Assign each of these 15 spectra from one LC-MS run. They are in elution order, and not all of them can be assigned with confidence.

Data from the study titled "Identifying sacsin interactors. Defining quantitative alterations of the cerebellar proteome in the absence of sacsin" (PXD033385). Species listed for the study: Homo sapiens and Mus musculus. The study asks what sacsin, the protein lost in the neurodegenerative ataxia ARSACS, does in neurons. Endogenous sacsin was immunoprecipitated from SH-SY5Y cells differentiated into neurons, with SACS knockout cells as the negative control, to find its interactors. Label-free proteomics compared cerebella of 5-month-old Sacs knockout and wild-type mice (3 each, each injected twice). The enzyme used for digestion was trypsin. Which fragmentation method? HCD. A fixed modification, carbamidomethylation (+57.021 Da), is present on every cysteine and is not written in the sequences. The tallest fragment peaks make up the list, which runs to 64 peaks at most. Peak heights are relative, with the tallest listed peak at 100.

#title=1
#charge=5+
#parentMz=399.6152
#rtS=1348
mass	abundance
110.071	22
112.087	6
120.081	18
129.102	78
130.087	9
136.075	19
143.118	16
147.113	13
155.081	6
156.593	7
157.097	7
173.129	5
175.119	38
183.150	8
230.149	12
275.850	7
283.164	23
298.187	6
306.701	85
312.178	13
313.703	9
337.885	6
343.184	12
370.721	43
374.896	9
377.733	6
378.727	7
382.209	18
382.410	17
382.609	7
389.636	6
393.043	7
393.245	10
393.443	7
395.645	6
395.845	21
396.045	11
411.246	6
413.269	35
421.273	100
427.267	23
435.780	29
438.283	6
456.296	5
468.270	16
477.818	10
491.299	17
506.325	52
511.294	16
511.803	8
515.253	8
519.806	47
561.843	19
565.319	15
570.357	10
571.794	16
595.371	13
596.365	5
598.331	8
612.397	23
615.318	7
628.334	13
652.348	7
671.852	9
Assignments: 175.12 y1 +R, 312.18 y2 +H, 156.59 y2++, 411.25 y3 +V, 468.27 y4 +G, 565.32 y5 +P, 283.16 y5++, 652.35 y6 +S, 382.21 y16^5, 615.32 b10++, 671.85 b11++ +L, 157.10 a2, 110.07 Imm-H, 112.09 Imm-R-NH3, 120.08 Imm-F, 382.41 y16^5 isotope, 382.61 y16^5 2nd isotope
Peptide: SPQHFHRPELLSPGVHR
Confidence in the match: high
Lower-ranked matches: none close
Formula: C89H136N30O23 | Monoisotopic mass: 1993.0395 Da | Stretches of unproven order: P2-L10

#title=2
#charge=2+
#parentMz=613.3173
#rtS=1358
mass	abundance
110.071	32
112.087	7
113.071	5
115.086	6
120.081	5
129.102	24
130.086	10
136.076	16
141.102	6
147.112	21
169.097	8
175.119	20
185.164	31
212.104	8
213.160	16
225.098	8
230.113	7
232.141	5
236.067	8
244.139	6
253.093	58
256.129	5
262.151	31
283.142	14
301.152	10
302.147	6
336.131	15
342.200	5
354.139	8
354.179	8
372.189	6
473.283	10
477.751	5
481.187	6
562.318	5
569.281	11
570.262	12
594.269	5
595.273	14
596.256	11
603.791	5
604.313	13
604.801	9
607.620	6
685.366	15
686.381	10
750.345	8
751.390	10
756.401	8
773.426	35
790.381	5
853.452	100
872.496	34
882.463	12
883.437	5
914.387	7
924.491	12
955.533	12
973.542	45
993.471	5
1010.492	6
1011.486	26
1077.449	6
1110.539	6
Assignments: 175.12 y1 +R, 773.43 y8, 872.50 y9 +V, 973.54 y10 +T, 253.09 b2 +DH, 354.14 b3 +T, 756.40 y8-NH3, 955.53 y10-H2O, 336.13 b3-H2O, 225.10 a2, 604.31 p-H2O++, 604.80 p-NH3++, 110.07 Imm-H, 112.09 Imm-R-NH3
Peptide: DHTVSGNGLGIR
Confidence in the match: high
Lower-ranked matches: none close
Formula: C50H84N18O18 | Monoisotopic mass: 1224.6211 Da | Stretches of unproven order: D1-H2, S5-I11

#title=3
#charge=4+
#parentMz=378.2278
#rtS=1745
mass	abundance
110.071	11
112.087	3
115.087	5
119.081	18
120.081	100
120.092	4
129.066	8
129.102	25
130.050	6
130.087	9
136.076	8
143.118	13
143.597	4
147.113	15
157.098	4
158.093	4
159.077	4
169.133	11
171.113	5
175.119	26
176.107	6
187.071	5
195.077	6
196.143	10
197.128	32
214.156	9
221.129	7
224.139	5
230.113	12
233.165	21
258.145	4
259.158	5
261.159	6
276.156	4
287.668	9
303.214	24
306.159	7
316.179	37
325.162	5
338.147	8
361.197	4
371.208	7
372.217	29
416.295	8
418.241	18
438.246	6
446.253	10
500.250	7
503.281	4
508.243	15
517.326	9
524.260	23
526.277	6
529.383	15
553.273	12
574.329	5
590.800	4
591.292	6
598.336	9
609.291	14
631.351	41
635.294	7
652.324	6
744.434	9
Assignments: 147.11 y1 +K, 303.21 y2 +R, 416.30 y3 +L, 529.38 y4 +L, 129.10 y1-H2O, 130.09 y1-NH3, 143.60 y2-NH3++, 325.16 b3-NH3, 438.25 b4-NH3, 553.27 b5-NH3, 158.09 a2, 112.09 Imm-R-NH3
Peptide: QGRLDPGSAVLLRK
Confidence in the match: high
Lower-ranked matches: none close
Formula: C65H116N22O19 | Monoisotopic mass: 1508.8787 Da | Stretches of unproven order: Q1-V10
Apparently also in the isolation window: QIFLGGVDKR/3 at m/z 378.22, with 175.12 y1, 418.24 y3, 574.33 y5, 631.35 y6, 744.43 y7

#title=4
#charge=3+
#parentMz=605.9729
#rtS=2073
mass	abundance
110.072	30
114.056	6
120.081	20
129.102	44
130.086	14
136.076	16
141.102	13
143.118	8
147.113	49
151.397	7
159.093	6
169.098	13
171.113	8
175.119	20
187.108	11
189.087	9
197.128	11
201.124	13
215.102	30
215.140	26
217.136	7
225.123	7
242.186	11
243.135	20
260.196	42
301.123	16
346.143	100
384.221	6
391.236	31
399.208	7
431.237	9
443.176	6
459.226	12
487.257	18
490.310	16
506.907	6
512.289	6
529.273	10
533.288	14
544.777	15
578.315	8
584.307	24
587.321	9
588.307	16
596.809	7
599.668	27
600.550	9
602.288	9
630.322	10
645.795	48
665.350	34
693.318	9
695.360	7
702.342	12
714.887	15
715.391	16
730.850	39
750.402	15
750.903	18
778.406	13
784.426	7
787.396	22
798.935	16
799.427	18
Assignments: 175.12 y1 +R, 529.27 y5, 630.32 y6 +T, 487.26 y10++, 544.78 y11++ +D, 602.29 y12++ +D, 645.80 y13++ +S, 702.34 y14++ +L, 730.85 y15++ +G, 787.40 y16++ +L, 243.14 b2 +EL, 225.12 b2-H2O, 215.14 a2
Peptide: ELLGLSDDGGTKTEGAPR
Confidence in the match: very high
Lower-ranked matches: none close
Formula: C75H126N22O30 | Monoisotopic mass: 1814.9010 Da | Stretches of unproven order: E1-L2, G9-K12, E14-P17

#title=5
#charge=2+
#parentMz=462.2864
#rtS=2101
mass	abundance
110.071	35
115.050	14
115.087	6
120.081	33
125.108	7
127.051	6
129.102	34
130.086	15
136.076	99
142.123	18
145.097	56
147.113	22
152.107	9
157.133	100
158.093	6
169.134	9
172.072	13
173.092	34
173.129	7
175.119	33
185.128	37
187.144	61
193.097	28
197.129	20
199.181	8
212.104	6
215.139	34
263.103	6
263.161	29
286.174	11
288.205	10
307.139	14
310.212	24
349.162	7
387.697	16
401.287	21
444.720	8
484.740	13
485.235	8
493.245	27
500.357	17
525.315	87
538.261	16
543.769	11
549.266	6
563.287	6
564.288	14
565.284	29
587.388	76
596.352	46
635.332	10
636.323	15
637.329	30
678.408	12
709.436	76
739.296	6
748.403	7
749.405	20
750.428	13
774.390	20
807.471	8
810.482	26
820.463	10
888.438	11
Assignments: 175.12 y1 +R, 525.32 y5, 263.16 y5++, 596.35 y6 +A, 709.44 y7 +L, 810.48 y8 +T, 215.14 b2 +LT, 158.09 y1-NH3, 197.13 b2-H2O, 310.21 b3-H2O, 187.14 a2, 286.17 TLA internal
Peptide: LTLAPVGPR
Confidence in the match: very high
Lower-ranked matches: none close
Formula: C42H74N12O11 | Monoisotopic mass: 922.5600 Da | Stretches of unproven order: P5-P8

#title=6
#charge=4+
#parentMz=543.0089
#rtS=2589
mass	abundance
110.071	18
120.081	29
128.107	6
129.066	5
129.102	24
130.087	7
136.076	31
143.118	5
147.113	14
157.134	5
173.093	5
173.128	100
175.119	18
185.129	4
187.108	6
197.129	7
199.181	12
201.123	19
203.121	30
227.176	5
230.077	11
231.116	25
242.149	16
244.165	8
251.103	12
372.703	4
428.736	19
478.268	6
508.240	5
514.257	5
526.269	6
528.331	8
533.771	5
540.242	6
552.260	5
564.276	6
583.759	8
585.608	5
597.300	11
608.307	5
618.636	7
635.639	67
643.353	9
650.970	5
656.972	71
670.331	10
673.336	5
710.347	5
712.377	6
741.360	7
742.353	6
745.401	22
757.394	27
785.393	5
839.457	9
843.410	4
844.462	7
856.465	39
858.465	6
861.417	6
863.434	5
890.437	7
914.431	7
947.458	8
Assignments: 175.12 y1 +R, 540.24 y10++, 583.76 y11++ +S, 585.61 y16+++, 618.64 y17+++ +V, 656.97 y18+++ +D, 201.12 b2 +SI, 890.44 b8, 508.24 y10-CH4SO++, 173.13 a2, 120.08 Imm-F
Peptide: SIDVDRGFLSGPM[+15.9949]GSGMRDR
Confidence in the match: low
Lower-ranked matches: SIDVDRGFLSGPMGSGM[+15.9949]RDR, very low

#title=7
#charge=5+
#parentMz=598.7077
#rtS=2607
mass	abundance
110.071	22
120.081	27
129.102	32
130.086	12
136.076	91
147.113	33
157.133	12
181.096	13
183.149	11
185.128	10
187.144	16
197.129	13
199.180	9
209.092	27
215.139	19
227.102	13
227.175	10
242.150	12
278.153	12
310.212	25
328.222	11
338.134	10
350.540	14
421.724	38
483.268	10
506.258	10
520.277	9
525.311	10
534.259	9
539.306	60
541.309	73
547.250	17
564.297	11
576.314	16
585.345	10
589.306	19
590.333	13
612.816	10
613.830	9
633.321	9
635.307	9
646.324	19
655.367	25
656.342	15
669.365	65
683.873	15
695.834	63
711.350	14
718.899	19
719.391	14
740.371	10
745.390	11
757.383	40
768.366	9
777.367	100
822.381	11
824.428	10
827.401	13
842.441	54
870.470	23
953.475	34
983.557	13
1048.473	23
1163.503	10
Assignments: 147.11 y1 +K, 278.15 y2 +M, 520.28 y4 +EL, 635.31 y5 +D, 695.83 y13++, 777.37 y14++ +Y, 539.31 b9++, 669.37 b11++ +PY, 718.90 b12++ +V, 129.10 y1-H2O, 130.09 y1-NH3, 768.37 y14-H2O++, 136.08 Imm-Y
Peptide: IDREKPQPIPYVYGSRGPTEADELMK
Confidence in the match: high
Lower-ranked matches: none close
Formula: C132H209N35O42S | Monoisotopic mass: 2988.5015 Da | Stretches of unproven order: I1-I9, P10-Y11, G14-A21, E23-L24
Apparently also in the isolation window: LTLLTDPPTAR/2 at m/z 599.34, with 215.14 b2, 328.22 b3, 541.31 y5, 757.38 y7, 870.47 y8, 983.56 y9

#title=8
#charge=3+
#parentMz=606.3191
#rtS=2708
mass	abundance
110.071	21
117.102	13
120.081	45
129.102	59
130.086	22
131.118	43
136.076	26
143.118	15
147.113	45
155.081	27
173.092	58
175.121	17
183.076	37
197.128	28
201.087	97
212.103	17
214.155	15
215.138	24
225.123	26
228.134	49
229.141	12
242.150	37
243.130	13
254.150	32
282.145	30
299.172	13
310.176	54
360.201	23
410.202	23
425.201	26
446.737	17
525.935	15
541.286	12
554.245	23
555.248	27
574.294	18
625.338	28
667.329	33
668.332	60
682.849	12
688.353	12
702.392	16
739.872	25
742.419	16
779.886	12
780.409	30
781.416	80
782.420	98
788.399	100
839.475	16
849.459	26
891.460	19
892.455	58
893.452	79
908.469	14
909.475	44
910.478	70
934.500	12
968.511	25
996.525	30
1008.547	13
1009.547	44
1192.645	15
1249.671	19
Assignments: 175.12 y1 +R, 360.20 y3 +GQ, 574.29 y5 +VD, 702.39 y6 +K, 849.46 y7 +F, 996.53 y8 +F, 1192.65 y10 +PV, 1249.67 y11 +G, 625.34 y11++, 682.85 y12++ +D, 739.87 y13++ +N, 788.40 y14++ +P, 525.94 y14+++, 242.15 b2 +IQ, 779.89 y14-NH3++, 225.12 b2-NH3, 214.16 a2, 254.15 GPV internal, 120.08 Imm-F
Peptide: IQPNDGPVFFKVDGQR
Confidence in the match: high
Lower-ranked matches: none close
Formula: C82H125N23O24 | Monoisotopic mass: 1815.9268 Da | Stretches of unproven order: I1-Q2, P7-V8, V12-D13, G14-Q15

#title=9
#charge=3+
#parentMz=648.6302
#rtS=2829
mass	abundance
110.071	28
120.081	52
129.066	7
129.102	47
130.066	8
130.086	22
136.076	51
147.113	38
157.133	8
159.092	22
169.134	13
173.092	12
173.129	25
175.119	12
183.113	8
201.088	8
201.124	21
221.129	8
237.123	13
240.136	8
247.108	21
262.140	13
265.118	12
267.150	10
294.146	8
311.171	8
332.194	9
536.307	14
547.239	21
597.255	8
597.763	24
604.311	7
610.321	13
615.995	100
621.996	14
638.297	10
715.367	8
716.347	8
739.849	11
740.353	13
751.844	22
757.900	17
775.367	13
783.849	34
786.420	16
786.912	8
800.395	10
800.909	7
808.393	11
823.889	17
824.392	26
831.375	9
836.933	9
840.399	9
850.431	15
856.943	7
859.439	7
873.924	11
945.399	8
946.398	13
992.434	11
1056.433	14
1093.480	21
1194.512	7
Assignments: 175.12 y1 +R, 1056.43 y10, 597.26 y11++ +H, 783.85 y14++ +PLY, 840.40 y15++ +L, 265.12 b2 +YT, 992.43 y10-CH4SO, 808.39 y15-CH4SO++, 831.38 y15-H2O++, 247.11 b2-H2O, 237.12 a2, 110.07 Imm-H, 136.08 Imm-Y
Peptide: YTLPLYHAMM[+15.9949]GGSEMAR
Confidence in the match: low
Lower-ranked matches: YTLPLYHAMMGGSEM[+15.9949]AR, very low; YTLPLYHAM[+15.9949]MGGSEMAR, very low

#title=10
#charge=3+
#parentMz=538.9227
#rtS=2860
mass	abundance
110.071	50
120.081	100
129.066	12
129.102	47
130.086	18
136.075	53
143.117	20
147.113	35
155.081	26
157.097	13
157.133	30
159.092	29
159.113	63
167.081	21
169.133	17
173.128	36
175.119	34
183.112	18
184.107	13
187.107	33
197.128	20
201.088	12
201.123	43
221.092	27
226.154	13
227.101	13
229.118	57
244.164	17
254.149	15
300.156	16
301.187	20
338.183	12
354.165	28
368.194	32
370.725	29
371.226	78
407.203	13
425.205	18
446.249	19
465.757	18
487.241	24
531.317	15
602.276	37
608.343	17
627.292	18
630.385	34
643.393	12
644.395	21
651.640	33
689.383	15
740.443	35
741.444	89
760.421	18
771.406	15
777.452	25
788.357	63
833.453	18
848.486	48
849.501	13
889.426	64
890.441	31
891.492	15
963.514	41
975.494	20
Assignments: 147.11 y1 +K, 244.16 y2 +P, 301.19 y3 +G, 602.28 y6 +DGE, 788.36 y7 +W, 627.29 b6, 129.10 y1-H2O, 130.09 y1-NH3, 226.15 y2-H2O, 159.09 Imm-W
Peptide: QMPGVNVTWDGEGPK
Confidence in the match: high
Lower-ranked matches: none close
Formula: C70H107N19O23S | Monoisotopic mass: 1613.7508 Da | Stretches of unproven order: Q1-N6, V7-T8, D10-E12

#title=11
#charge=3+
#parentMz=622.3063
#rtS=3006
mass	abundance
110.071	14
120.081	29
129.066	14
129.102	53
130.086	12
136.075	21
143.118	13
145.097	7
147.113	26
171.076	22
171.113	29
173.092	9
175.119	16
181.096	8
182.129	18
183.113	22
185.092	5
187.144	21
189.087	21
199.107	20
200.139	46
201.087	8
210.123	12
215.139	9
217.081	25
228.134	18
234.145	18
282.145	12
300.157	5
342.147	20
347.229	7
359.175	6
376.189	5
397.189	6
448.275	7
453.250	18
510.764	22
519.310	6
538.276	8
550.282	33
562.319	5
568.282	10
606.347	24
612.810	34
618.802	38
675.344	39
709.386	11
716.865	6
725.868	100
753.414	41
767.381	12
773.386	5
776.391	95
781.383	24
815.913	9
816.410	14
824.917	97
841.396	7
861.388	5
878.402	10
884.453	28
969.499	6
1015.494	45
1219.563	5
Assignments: 175.12 y1 +R, 453.25 y7++, 510.76 y8++ +D, 568.28 y9++ +D, 618.80 y10++ +T, 675.34 y11++ +L, 725.87 y12++ +T, 776.39 y13++ +T, 824.92 y14++ +P, 550.28 y14+++, 217.08 b2 +TD, 1219.56 y10-NH3, 716.87 y12-H2O++, 767.38 y13-H2O++, 815.91 y14-H2O++, 816.41 y14-NH3++, 189.09 a2, 171.11 PT-CO internal, 181.10 PT-H2O internal, 187.14 TL-CO internal, 199.11 PT internal, 200.14 IN-CO internal, 215.14 TL internal, 228.13 IN internal, 282.15 PTT-H2O internal, 300.16 PTT internal, 120.08 Imm-F
Peptide: TDPTTLTDDEINRFAR
Confidence in the match: very high
Lower-ranked matches: none close
Formula: C78H125N23O30 | Monoisotopic mass: 1863.8963 Da | Stretches of unproven order: T1-D2, E10-A15

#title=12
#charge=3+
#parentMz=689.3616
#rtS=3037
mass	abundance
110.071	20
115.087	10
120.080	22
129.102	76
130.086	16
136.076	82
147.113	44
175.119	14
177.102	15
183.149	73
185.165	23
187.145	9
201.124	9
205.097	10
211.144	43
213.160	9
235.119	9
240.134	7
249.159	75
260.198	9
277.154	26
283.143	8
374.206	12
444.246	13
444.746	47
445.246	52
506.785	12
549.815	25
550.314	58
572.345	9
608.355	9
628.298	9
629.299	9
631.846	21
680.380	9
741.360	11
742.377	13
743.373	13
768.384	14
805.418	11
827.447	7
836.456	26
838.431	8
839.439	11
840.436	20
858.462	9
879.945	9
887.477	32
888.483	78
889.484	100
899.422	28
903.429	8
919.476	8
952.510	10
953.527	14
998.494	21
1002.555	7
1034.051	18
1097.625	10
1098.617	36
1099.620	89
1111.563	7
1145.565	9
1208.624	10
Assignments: 147.11 y1 +K, 260.20 y2 +L, 608.36 y6, 768.38 y7 +C, 899.42 y8 +M, 998.49 y9 +V, 1111.56 y10 +L, 1208.62 y11 +P, 858.46 b8, 129.10 y1-H2O, 130.09 y1-NH3, 240.13 b2-H2O, 840.44 b8-H2O, 110.07 Imm-H
Peptide: EKGETLLSPLVMCGPHGLK
Confidence in the match: high
Lower-ranked matches: none close
Formula: C90H152N24O27S2 | Monoisotopic mass: 2065.0700 Da | Stretches of unproven order: E1-S8, G14-G17

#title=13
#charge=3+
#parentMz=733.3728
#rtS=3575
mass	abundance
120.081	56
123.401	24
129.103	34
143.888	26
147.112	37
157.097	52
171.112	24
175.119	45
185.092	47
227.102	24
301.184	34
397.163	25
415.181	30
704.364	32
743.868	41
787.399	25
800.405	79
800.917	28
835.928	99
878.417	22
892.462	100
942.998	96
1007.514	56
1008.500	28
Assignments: 175.12 y1 +R, 787.40 y7, 743.87 y12++, 800.41 y13++ +L, 835.93 y14++ +A, 892.46 y15++ +I, 943.00 y16++ +T, 1007.51 y17++ +E, 704.36 y18+++ +P, 185.09 b2 +SP, 415.18 b4 +ET, 157.10 a2, 227.10 PE internal
Peptide: SPETIALIWERDEPGTEVR
Confidence in the match: high
Lower-ranked matches: none close
Formula: C96H152N26O33 | Monoisotopic mass: 2197.1015 Da | Stretches of unproven order: I8-D12, E13-V18

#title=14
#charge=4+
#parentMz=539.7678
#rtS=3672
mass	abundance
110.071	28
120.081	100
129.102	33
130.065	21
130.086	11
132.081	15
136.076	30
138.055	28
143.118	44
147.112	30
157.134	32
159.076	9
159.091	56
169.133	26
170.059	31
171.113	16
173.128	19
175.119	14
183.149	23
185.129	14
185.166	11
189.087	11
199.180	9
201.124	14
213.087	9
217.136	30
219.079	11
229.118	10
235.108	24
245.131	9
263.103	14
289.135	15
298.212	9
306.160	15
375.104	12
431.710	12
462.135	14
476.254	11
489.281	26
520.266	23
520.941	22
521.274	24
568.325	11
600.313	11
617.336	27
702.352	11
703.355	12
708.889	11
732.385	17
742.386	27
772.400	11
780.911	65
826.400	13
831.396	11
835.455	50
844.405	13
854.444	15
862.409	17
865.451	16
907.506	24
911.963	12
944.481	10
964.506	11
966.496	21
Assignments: 147.11 y1 +K, 489.28 y4 +ADR, 617.34 y5 +Q, 732.39 y12++, 780.91 y13++ +P, 520.94 y13+++, 854.44 y14++ +F, 911.96 y15++ +D, 129.10 y1-H2O, 130.09 y1-NH3, 600.31 y5-NH3, 521.27 y9-H2O++, 772.40 y13-NH3++, 306.16 a2, 120.08 Imm-F, 159.09 Imm-W
Peptide: WFDFPFTREEALQADRK
Confidence in the match: high
Lower-ranked matches: none close
Formula: C100H142N26O28 | Monoisotopic mass: 2155.0487 Da | Stretches of unproven order: W1-F2, F6-L12, A14-R16

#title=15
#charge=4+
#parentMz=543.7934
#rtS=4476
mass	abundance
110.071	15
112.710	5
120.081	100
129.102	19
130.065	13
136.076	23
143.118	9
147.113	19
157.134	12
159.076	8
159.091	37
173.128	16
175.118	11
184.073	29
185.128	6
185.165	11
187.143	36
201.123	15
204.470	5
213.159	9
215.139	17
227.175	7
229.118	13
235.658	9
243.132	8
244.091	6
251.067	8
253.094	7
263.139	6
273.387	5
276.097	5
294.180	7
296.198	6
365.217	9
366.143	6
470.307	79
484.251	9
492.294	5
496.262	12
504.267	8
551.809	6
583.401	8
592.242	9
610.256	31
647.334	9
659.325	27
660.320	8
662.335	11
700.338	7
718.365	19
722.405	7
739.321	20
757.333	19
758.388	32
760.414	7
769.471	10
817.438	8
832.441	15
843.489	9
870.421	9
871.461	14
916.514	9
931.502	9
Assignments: 175.12 y1 +R, 470.31 y4 +PVV, 235.66 y4++, 769.47 y6 +WL, 916.51 y7 +M[+15.9949], 215.14 b2 +TL, 484.25 b4-H2O, 187.14 a2, 296.20 PVV internal, 159.09 Imm-W
Peptide: TLWTVLDAIDQM[+15.9949]WLPVVR
Confidence in the match: high
Lower-ranked matches: none close
Formula: C101H158N24O27S | Monoisotopic mass: 2171.1449 Da | Stretches of unproven order: T1-L2, W3-Q11, W13-L14, P15-V17